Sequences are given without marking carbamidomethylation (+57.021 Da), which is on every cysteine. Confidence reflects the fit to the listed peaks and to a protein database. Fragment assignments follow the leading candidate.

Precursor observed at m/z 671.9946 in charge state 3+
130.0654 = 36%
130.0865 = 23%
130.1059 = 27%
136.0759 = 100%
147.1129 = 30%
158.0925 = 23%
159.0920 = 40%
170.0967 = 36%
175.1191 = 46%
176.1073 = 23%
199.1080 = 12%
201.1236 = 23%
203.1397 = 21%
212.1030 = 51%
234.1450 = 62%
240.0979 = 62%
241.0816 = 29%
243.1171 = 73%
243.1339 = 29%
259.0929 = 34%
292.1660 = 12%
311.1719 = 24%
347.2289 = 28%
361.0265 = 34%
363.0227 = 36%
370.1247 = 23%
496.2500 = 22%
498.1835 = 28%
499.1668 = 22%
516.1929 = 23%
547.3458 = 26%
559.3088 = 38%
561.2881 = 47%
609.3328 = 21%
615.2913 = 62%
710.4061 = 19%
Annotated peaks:
- y1 +K, 147.11
- y2 +S, 234.15
- y3 +L, 347.23
- y5 +SL, 547.35
- y6 +Y, 710.41
- b4, 516.19
- y1-NH3, 130.09
- b2-H2O, 240.10
- b2-NH3, 241.08
- b3-NH3, 370.12
- b4-H2O, 498.18
- b4-NH3, 499.17
- Imm-Y, 136.08
Likeliest peptide: QEEEVLEQGDFYSLLSK
Chance of being right: 0.90
Modified residues: none | Chemical formula: C89H136N20O33 | Calculated monoisotopic mass: 2012.9579 Da | Backbone bonds with an ion: 6 of 16 | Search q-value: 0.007 | Neutral mass: 2012.962 Da

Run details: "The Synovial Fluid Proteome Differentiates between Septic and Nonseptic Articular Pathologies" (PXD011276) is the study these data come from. The sample comes from Equus caballus. Conditions of this sample: material: synovial fluid; health: healthy; collection: post mortem, abattoir; extract: ProteoMiner low-abundance protein enrichment, on-bead tryptic digest. The digestion used trypsin. Instrument = Q Exactive.